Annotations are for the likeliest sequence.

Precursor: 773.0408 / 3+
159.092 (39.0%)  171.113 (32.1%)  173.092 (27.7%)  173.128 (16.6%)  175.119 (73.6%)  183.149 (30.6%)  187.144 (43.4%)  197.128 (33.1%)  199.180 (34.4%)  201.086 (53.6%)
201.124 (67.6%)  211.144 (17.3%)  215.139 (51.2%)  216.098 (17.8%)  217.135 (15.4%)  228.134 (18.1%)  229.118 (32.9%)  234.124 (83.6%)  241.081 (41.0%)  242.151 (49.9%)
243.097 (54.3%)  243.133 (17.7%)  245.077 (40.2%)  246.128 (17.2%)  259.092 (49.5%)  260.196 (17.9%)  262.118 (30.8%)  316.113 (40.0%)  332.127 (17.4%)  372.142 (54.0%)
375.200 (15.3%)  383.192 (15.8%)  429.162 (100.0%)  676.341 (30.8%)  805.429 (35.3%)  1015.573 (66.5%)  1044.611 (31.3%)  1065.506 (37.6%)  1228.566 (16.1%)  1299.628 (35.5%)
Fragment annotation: 175.119 [y1+]; 1065.506 [y8+]; 1228.566 [y9+]; 1299.628 [y10+]; 262.118 [b2+]; 375.200 [b3+]; 234.124 [a2+]
Proposed peptide: NFIQLC[Carbamidomethyl]LEAYYDNTIFHR (highly likely)
Modifications: carbamidomethylation on C6
Formula: C106H153N27O30S
Mass error: +0.4 ppm
Matched intensity: 19%
Bond coverage: 6 of 17
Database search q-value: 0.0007
Precursor neutral mass: 2316.101 Da
Order not shown by the fragments: N1-F2, Q4-E8, Y11-H17

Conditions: The biological source of the sample is Homo sapiens. Sample conditions: strain: RT-112; material: cultured cells; genotype: empty vector control; health: urothelial carcinoma; medium: DMEM GlutaMAX with 10% fetal calf serum. The proteins underwent trypsin digestion. Acquisition: HCD on Q Exactive.